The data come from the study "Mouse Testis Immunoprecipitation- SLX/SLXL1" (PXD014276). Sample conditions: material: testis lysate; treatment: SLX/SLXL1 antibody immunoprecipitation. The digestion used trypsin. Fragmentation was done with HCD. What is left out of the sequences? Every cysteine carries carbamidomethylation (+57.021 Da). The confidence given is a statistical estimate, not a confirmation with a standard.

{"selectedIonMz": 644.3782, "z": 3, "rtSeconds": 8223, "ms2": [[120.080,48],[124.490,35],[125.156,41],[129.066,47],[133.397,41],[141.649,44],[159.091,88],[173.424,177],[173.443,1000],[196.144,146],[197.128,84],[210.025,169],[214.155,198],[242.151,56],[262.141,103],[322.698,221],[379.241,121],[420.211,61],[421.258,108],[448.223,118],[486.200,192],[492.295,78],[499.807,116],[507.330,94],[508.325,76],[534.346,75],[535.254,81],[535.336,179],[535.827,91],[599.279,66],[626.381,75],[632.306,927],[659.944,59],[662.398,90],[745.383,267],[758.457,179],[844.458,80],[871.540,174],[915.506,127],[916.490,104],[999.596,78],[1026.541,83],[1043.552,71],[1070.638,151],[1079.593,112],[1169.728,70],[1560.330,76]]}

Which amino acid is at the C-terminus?
Lysine [K].

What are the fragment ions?
632.306  y(5)
745.383  y(6)
322.698  b(6)-H2O^2+
214.155  a(2)
486.200  internal PSWD
758.457  b(7)-NH3
535.336  b(10)-H2O^2+
871.540  b(8)-NH3
1070.638  b(10)-NH3
915.506  y(8)
379.241  b(7)-H2O^2+
448.223  y(3)
499.807  b(9)-H2O^2+
421.258  internal LAVH
262.141  y(2)
507.330  b(5)-H2O
535.827  b(10)-NH3^2+
662.398  b(6)
159.091  immonium W
1026.541  y(9)-NH3
535.254  y(4)
844.458  y(7)
999.596  b(9)-NH3
492.295  internal HLLQ
1043.552  y(9)
242.151  b(2)

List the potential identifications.
QILAVHLLQAVLPSWDK - 99%

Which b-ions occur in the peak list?
b2 and b6.

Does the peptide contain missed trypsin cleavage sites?
No site was missed.

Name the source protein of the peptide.
E3 ubiquitin-protein ligase HERC2 (Herc2, Q4U2R1), residues 2071 to 2087; the same sequence is also encoded elsewhere (other genes: 1).

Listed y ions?
y2, y3, y4, y5, y6, y7, y8 and y9.